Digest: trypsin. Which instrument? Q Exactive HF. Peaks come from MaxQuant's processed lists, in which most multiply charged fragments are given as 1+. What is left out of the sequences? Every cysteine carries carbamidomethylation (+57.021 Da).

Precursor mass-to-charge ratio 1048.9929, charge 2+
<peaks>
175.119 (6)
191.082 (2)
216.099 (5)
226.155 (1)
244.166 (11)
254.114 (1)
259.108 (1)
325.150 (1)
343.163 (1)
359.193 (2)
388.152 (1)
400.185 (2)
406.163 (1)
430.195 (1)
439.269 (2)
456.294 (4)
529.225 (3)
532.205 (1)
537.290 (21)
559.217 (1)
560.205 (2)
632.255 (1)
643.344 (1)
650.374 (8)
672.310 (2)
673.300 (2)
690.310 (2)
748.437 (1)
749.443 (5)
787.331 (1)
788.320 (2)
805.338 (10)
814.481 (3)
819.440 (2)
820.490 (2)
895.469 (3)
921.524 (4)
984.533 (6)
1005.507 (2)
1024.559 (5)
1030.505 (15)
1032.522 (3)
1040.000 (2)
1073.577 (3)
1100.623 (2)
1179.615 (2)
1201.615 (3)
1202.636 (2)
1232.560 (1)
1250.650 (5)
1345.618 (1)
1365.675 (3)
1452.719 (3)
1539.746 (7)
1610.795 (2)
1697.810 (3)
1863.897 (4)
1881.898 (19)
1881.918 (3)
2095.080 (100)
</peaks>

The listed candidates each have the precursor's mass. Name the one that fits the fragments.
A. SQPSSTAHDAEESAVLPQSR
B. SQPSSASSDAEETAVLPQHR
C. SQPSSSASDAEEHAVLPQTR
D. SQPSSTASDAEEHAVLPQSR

SQPSSASSDAEETAVLPQHR, labeled B. Matched b and y ions stand at 6 for A, 16 for B, 11 for C and 6 for D.

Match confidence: 0.99
Fragment matches: 175.119 (y1), 216.099 (b2), 343.163 (PSSA internal), 400.185 (b4), 430.195 (PSSAS internal), 537.290 (y4), 650.374 (y5), 749.443 (y6), 820.490 (y7), 921.524 (y8), 1040.000 (precursor-H2O++), 1179.615 (y10), 1250.650 (y11), 1365.675 (y12), 1452.719 (y13), 1539.746 (y14), 1610.795 (y15), 1697.810 (y16), 1863.897 (y18-H2O), 1881.898 (y18)